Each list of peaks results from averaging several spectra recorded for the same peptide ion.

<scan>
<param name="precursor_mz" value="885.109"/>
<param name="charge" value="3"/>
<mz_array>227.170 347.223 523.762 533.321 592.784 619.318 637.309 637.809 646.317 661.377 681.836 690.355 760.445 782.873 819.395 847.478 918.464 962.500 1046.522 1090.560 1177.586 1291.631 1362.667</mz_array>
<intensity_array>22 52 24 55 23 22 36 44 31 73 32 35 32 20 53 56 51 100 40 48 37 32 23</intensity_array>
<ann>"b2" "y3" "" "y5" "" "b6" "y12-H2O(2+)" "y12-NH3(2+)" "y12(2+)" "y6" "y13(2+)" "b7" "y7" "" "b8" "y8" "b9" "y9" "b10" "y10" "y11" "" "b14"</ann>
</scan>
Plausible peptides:
1. LLMGGFAEVQSSAANSQDSVQSVTVK, firm
Modifications: none
Chemical formula: C112H185N31O41S
Calculated mass: 2652.3065 Da
Stretches of unproven order: M3-F6, S11-A13, S22-V23, T24-K26

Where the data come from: Sample species: Zea mays. Fragmentation was carried out by CID.